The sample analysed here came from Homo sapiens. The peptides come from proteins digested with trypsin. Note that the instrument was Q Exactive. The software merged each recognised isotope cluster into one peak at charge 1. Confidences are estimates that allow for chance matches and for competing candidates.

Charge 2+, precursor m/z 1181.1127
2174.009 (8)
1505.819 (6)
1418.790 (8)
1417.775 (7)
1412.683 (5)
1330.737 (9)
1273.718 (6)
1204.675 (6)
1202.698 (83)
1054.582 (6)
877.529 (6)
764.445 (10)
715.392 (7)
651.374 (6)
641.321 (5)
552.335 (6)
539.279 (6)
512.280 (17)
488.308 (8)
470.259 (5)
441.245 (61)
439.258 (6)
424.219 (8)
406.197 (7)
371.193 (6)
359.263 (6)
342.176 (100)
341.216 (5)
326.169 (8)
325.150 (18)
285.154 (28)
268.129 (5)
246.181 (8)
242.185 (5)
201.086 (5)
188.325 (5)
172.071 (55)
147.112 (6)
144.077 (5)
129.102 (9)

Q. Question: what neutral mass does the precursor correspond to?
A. It is 2360.211 Da, since (m/z − 1.00728) × 2 gives that value.

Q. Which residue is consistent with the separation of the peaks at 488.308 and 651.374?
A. Peak-to-peak difference 163.066; matches tyrosine (Y), residue mass 163.063.

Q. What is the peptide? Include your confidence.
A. (+43.01)-QLGVAESESSGAPIDLLYELVK
Reliability: fairly confident

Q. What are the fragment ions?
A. 129.102 (y1-H2O+), 144.077 (a1+), 147.112 (y1+), 172.071 (b1+), 201.086 (internal AE), 246.181 (y2+), 268.129 (b2-NH3+), 285.154 (b2+), 325.150 (b3-NH3+), 326.169 (internal PID), 341.216 (internal LGVA), 342.176 (b3+), 359.263 (y3+), 406.197 (internal LYE), 424.219 (b4-NH3+), 441.245 (b4+), 488.308 (y4+), 512.280 (b5+), 552.335 (internal PIDLL), 641.321 (b6+), 651.374 (y5+), 764.445 (y6+), 877.529 (y7+), 1202.698 (y10+), 1273.718 (y11+), 1330.737 (y12+), 1417.775 (y13+), 1418.790 (y13+ iso1)

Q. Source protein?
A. Protein Wiz (WIZ, O95785), residues 895 to 916.